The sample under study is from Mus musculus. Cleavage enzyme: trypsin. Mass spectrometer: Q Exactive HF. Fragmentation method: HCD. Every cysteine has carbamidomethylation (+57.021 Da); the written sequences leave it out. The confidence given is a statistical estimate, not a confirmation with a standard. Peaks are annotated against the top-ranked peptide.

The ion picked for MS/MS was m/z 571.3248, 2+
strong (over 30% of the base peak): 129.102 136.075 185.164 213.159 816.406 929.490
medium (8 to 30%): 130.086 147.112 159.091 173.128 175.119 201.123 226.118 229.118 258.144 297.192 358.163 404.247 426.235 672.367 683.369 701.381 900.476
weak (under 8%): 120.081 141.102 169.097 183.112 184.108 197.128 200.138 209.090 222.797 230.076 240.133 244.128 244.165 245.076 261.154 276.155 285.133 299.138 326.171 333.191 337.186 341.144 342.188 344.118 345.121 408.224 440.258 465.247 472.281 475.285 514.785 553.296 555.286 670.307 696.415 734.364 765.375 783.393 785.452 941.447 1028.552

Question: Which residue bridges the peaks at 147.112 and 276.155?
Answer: The gap comes to 129.043. The residue that fits is glutamate (E), residue mass 129.043.

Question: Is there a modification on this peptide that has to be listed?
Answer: The answer is no.

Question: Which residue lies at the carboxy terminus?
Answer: Lysine (K)

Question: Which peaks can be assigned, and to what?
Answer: 147.112: y1 +K; 276.155: y2 +E; 404.247: y3 +K; 475.285: y4 +A; 701.381: y6 +EP; 816.406: y7 +D; 929.490: y8 +I; 465.247: y8²⁺; 1028.552: y9 +V; 514.785: y9²⁺; 213.159: b2 +LV; 129.102: y1-H2O; 130.086: y1-NH3; 258.144: y2-H2O; 683.369: y6-H2O; 342.188: y6-H2O²⁺; 185.164: a2; 141.102: int. PA-CO; 169.097: int. PA; 200.138: int. AK; 201.123: int. ID-CO; 229.118: int. ID; 245.076: int. DE; 297.192: int. PAK; 426.235: int. EPAK

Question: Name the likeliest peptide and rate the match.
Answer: LVIDEPAKEK, 0.99

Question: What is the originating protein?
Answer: Hepatoma-derived growth factor (Hdgf, P51859), residues 139 to 148.

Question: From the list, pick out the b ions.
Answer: b2.